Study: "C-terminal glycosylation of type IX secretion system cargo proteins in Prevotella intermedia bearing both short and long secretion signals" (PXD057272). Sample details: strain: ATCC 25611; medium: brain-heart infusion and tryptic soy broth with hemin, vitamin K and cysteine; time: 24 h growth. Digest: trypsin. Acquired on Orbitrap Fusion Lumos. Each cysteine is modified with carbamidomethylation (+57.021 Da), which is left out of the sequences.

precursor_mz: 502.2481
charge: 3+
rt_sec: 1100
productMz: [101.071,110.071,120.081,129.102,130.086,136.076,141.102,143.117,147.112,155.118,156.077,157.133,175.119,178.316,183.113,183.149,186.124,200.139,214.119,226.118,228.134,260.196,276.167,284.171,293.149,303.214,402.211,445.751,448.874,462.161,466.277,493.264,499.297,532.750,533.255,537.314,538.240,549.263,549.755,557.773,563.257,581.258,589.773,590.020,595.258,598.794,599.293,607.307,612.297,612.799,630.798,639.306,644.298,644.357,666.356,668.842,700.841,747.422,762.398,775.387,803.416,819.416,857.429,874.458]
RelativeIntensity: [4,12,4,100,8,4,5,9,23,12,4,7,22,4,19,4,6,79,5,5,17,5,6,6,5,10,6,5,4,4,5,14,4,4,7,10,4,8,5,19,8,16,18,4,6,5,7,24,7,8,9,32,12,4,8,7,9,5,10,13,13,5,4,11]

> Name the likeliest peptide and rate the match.
NIVNNM(+15.99)HEAYKR (firm, 99%)

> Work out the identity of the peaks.
y1 175.12; y2 303.21; y3 466.28; y4 537.31; y5 666.36; y6 803.42; y6++ 402.21; y8++ 532.75; y9++ 589.77; y10++ 639.31; b2 228.13; y9-CH4SO++ 557.77; y9-NH3++ 581.26; y10-CH4SO++ 607.31; y10-NH3++ 630.80; b7-CH4SO 775.39; a2 200.14; H immonium 110.07; Y immonium 136.08

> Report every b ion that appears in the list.
b2.

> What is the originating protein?
LUD domain-containing protein (CTI18_06680, A0A2G8IBX2), residues 139 to 150; number of other genes with the same peptide: 10.

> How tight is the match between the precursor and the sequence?
From the calculated m/z, 502.2490, an error of -1.8 ppm follows.

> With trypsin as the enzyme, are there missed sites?
Yes; the enzyme missed 1, after K11.